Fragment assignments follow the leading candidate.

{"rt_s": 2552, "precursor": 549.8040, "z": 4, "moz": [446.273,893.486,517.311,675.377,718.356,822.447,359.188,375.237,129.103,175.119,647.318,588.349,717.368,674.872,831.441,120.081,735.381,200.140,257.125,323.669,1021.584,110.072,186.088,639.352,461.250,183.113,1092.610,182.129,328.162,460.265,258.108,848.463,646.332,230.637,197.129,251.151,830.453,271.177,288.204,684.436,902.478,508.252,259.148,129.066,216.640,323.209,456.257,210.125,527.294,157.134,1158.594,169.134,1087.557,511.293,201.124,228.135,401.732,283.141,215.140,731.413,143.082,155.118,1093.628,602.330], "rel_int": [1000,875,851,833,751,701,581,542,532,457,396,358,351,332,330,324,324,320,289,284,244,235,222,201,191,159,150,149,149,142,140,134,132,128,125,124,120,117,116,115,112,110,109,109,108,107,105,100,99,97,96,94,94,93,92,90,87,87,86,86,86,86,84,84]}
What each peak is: [(175.119, "y1 +R"), (288.204, "y2 +L"), (375.237, "y3 +S"), (446.273, "y4 +A"), (517.311, "y5 +A"), (588.349, "y6 +A"), (675.377, "y7 +S"), (822.447, "y8 +F"), (893.486, "y9 +A"), (1021.584, "y10 +K"), (511.293, "y10^2"), (1092.610, "y11 +A"), (639.352, "y13^2 +GQ"), (674.872, "y14^2 +A"), (731.413, "y15^2 +L"), (228.135, "b2 +QV"), (735.381, "b7"), (848.463, "b8 +L"), (271.177, "y2-NH3"), (602.330, "y12-NH3^2"), (210.125, "b2-H2O"), (323.209, "b3-H2O"), (460.265, "b4-H2O"), (461.250, "b4-NH3"), (230.637, "b4-H2O^2"), (259.148, "b5-H2O^2"), (646.332, "b6-H2O"), (647.318, "b6-NH3"), (323.669, "b6-H2O^2"), (717.368, "b7-H2O"), (718.356, "b7-NH3"), (359.188, "b7-H2O^2"), (830.453, "b8-H2O"), (902.478, "b9-NH3"), (1087.557, "b11-NH3"), (1158.594, "b12-NH3"), (200.140, "a2"), (129.066, "internal AG"), (143.082, "internal AA"), (183.113, "internal SL-H2O"), (186.088, "internal GQ"), (201.124, "internal SL"), (251.151, "internal LH"), (257.125, "internal AGQ"), (258.108, "internal GEA"), (328.162, "internal AGQA"), (110.072, "imm(H)"), (120.081, "imm(F)")]
Rank 1: QVLHGEALAGQAKAFSAAASLR
Reliability: 99%
Matched intensity: 85%
Source protein: Adenylyltransferase and sulfurtransferase MOCS3 (MOCS3, O95396)
Location: 125-146
Measured neutral mass: 2195.187 Da

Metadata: This sample is of Homo sapiens origin. Cleaved with trypsin. Method used for fragmentation: HCD.